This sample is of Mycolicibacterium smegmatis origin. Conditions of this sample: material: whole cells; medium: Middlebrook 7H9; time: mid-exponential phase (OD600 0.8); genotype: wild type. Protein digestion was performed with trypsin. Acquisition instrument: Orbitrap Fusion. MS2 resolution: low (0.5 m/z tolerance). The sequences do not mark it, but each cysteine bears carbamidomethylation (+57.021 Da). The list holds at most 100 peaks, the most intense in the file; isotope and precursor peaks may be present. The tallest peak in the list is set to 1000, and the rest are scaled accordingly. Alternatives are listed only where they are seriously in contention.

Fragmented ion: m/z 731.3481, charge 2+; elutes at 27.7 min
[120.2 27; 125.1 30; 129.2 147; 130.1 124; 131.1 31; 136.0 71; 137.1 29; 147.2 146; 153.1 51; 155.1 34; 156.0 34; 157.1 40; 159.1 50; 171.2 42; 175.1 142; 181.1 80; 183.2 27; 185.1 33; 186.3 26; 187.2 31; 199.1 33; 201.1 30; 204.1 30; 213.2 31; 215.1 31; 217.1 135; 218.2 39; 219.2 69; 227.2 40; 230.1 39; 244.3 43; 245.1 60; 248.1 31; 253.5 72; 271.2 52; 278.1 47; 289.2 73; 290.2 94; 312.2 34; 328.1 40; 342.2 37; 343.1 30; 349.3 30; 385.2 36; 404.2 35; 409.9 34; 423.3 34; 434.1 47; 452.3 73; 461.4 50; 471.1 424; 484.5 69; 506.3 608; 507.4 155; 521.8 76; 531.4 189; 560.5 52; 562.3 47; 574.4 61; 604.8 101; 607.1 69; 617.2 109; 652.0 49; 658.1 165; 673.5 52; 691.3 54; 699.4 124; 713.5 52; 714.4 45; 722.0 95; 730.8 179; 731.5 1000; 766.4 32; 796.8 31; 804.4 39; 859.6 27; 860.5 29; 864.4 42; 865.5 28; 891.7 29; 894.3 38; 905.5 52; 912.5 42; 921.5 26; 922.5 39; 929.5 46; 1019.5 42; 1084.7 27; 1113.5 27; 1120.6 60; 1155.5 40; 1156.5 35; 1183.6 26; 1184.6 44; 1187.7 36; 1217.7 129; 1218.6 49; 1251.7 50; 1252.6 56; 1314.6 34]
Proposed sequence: M[Oxidation]PPTNTTEGLDAAK, probability 0.99
Chemical formula: C60H100N16O24S; Mass error: -0.0 ppm; Bond coverage: 10 of 13; Protein's organism: Mycolicibacterium smegmatis
Annotation: {"129.2": "y1-H2O", "147.2": "y1", "201.1": "y2-NH3", "217.1": "a2", "227.2": "b2-H2O", "245.1": "b2", "271.2": "y3-H2O", "289.2": "y3", "342.2": "b3", "404.2": "y4", "574.4": "y6", "658.1": "y13²⁺ or b6", "804.4": "y8", "905.5": "y9", "1019.5": "y10", "1120.6": "y11", "1155.5": "b11-H2O", "1217.7": "y12", "1218.6": "y12 M+1", "1314.6": "y13"}